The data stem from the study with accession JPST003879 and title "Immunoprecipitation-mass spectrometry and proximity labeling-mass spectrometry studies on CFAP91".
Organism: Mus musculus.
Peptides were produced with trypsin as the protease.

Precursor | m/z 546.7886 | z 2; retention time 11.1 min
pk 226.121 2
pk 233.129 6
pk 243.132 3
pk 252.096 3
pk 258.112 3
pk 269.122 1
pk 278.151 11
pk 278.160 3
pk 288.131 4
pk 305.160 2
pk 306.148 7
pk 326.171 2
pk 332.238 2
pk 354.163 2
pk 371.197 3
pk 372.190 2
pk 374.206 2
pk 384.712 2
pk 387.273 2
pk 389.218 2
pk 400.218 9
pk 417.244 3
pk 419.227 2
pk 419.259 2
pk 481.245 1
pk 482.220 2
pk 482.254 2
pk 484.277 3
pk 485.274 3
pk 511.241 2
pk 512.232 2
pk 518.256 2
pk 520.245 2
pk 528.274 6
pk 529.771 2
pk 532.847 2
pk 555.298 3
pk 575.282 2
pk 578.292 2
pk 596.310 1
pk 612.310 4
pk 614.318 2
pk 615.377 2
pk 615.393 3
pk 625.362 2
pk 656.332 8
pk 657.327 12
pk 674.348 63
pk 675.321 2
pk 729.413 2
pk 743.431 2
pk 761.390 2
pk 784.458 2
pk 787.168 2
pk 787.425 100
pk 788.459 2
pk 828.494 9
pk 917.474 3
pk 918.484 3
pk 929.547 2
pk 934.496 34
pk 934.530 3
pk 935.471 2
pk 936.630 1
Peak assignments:
y3 +LER: 417.24
y5 +QE: 674.35
y6 +L: 787.43
y7 +F: 934.50
b2 +[Carbamidomethyl]-TF: 306.15
b3 +L: 419.23
y3-NH3: 400.22
y4-H2O: 528.27
y5-H2O: 656.33
y5-NH3: 657.33
y7-NH3: 917.47
b2-H2O: 288.13
a2: 278.15
internal EL: 243.13
internal FLQ: 389.22
internal LQEL: 484.28
internal FLQE: 518.26
y7-NH3 isotope: 918.48
Likeliest peptide: [Carbamidomethyl]-TFLQELER
Probability: 90%
PTMs: carbamidomethylation on the N-terminus
Elemental formula: C48H77N13O16
Error: +1.4 ppm
Species: Mus musculus
Stretches of unproven order: Q4-E5, L6-R8